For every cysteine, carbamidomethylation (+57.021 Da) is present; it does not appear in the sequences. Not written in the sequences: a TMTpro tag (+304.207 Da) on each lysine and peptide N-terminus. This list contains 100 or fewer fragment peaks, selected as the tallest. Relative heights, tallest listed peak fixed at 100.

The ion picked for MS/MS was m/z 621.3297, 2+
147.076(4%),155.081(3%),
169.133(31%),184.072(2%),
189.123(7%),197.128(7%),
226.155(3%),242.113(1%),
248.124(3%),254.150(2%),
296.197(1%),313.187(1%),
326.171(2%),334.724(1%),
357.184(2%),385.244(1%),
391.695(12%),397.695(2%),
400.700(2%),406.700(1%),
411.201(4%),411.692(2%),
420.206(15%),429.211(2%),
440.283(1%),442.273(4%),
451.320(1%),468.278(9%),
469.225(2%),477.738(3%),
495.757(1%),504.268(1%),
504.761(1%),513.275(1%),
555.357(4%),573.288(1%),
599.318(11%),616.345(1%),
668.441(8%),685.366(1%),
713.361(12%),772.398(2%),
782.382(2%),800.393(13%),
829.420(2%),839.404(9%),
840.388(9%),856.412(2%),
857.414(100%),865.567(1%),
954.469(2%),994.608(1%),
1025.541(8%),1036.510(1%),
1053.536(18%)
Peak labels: 155.081 int. GP, 169.133 int. PV-CO, 189.123 y2, 197.128 int. PV, 242.113 int. SGP, 254.150 int. GPV, 296.197 int. PVV, 385.244 y4, 440.283 a1, 468.278 b1, 599.318 b2, 685.366 a3, 713.361 b3, 772.398 a4, 782.382 b4-H2O, 800.393 b4, 829.420 a5, 839.404 b5-H2O, 840.388 b5-NH3, 857.414 b5, 954.469 b6, 1025.541 a7, 1036.510 b7-NH3, 1053.536 b7
Candidate: YMNSGPVVA, probability 99%
Modified residues: only the fixed ones
Molecular formula: C49[13C]7H89N11[15N]2O16S
Precursor error: +0.2 ppm
Matched intensity: 73%
Backbone bonds with an ion: 7 of 8
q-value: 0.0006
Neutral mass: 1240.645 Da
Specificity: one end was not made by the enzyme
Order not shown by the fragments: V8-A9

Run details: The sample was taken from Mus musculus. Conditions of this sample: extract: streptavidin-enriched biotinylated proteins; fraction: fraction 4. The enzyme used for digestion was trypsin. Method used for fragmentation: HCD.